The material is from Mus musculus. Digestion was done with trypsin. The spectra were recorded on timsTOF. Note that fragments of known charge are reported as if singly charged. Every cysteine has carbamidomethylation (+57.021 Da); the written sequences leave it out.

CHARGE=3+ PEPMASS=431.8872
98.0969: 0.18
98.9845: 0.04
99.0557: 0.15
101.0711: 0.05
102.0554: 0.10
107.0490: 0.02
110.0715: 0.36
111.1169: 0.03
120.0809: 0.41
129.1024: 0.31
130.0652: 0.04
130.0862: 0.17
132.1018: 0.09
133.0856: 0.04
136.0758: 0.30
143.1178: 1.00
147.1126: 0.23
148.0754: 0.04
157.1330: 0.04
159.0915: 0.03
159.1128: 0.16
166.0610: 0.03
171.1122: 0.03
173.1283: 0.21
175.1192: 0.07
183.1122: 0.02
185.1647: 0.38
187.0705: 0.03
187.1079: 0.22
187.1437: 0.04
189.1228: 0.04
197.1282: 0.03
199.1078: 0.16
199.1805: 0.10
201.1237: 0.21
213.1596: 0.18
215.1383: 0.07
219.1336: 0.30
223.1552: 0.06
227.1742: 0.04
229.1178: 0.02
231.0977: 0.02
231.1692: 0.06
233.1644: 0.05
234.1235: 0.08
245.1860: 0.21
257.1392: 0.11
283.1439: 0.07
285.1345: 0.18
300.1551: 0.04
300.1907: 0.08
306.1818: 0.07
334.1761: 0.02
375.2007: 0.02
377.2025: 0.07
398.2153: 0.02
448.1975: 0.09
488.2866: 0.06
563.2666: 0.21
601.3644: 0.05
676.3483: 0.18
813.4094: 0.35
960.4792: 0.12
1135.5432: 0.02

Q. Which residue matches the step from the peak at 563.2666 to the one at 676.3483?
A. It works out to 113.0817, which fits leucine or isoleucine (L/I) (residue mass 113.0841).

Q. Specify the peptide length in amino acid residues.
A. A total of 11 residues.

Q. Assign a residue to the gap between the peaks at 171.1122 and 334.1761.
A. The peaks are 163.0639 apart, matching tyrosine (Y) with residue mass 163.0633.

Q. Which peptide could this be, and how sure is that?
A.
1. GLYFHIGETEK (99%)

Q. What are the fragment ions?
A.
143.1178 → a2
120.0809 → imm F
110.0715 → imm H
813.4094 → y7
129.1024 → y1-18
136.0758 → imm Y
147.1126 → y1
563.2666 → y5
676.3483 → y6
285.1345 → FH internal
130.0862 → y1-17
960.4792 → y8
257.1392 → FH-28 internal
102.0554 → imm E
448.1975 → YFH internal
377.2025 → y3
306.1818 → a3
300.1551 → IGE internal
187.0705 → GE internal
171.1122 → b2
334.1761 → b3
231.0977 → ET internal
398.2153 → FHI internal

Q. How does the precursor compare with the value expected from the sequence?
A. The mass error is -0.3 ppm, as the calculated m/z is 431.8873.

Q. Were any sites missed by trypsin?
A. No missed cleavages.

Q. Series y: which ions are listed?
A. y1, y3, y5, y6, y7 and y8.